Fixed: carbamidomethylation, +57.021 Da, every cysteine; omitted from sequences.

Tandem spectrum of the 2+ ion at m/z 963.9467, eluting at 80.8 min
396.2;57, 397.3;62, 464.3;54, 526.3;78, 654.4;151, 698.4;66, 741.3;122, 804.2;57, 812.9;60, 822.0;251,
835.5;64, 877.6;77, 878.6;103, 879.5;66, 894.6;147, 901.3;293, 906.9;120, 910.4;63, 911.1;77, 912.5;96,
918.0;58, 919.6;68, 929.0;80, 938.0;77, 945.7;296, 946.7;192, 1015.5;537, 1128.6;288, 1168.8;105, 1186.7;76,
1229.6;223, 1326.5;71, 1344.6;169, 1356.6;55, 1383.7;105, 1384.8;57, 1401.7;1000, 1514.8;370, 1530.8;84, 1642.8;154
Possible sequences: {"NGLQLGDTLNCSGAESYK": "very high, 99%"}
PTMs: only the fixed ones | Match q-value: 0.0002 | Observed mass: 1925.879 Da | Residues whose order the peaks leave open: G13-E15, S16-K18
Annotation: b4-NH3 396.2 | y3 397.3 | y6 654.4 | b7 698.4 | y7 741.3 | y15-H2O²⁺ 812.9 | y15²⁺ 822.0 | y16²⁺ 878.6 | b9-H2O 894.6 | y8 901.3 | y17²⁺ 906.9 | b9 912.5 | y9 1015.5 | y10 1128.6 | b11 1186.7 | y11 1229.6 | y12 1344.6 | b14-H2O 1383.7 | y13 1401.7 | y14 1514.8 | b15 1530.8 | y15 1642.8

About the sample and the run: The sample was obtained from Staphylococcus aureus subsp. aureus str. Newman. Digestion was done with trypsin. How were the ions fragmented? By CID. Fragment tolerance: 0.5 m/z.